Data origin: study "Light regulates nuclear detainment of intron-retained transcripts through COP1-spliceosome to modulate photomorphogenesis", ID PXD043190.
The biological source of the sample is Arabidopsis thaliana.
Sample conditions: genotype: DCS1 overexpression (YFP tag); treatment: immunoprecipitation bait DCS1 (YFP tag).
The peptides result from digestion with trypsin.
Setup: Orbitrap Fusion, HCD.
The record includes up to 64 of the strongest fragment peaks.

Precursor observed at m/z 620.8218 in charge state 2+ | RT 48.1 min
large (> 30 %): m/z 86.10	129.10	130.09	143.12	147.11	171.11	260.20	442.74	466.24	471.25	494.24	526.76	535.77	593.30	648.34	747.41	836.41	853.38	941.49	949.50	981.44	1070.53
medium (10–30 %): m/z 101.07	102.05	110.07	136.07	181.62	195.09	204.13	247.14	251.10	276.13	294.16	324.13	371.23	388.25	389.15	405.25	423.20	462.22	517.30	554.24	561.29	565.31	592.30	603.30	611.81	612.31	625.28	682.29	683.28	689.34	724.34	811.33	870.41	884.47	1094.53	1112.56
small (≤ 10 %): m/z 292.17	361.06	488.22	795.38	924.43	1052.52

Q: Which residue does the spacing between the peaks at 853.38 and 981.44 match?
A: The observed gap, 128.06, agrees with the residue mass of glutamine (Q), 128.06.

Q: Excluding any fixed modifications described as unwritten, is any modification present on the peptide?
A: None.

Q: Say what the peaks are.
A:
mz,ion
147.11,y1 +K
260.20,y2 +L
388.25,y3 +Q
517.30,y4 +E
648.34,y5 +M
747.41,y6 +V
884.47,y7 +H
442.74,y7++
941.49,y8 +G
471.25,y8++
1070.53,y9 +E
535.77,y9++
592.30,y10++ +L
171.11,b2 +GL
494.24,b5 +EGH
593.30,b6 +V
724.34,b7 +M
853.38,b8 +E
981.44,b9 +Q
1094.53,b10 +L
129.10,y1-H2O
130.09,y1-NH3
371.23,y3-NH3
1052.52,y9-H2O
526.76,y9-H2O++
143.12,a2
466.24,a5
565.31,a6
611.81,precursor-H2O++
612.31,precursor-NH3++
195.09,GH internal
294.16,GHV internal
324.13,EGH internal
389.15,MEQ internal
423.20,EGHV internal
488.22,VMEQ internal
86.10,imm(L/I)
101.07,imm(Q)
102.05,imm(E)
110.07,imm(H)

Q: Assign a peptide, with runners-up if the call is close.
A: GLEGHVMEQLK
Certainty: firm

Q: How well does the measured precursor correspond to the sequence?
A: The m/z calculates to 620.8214, so the error is +0.7 ppm.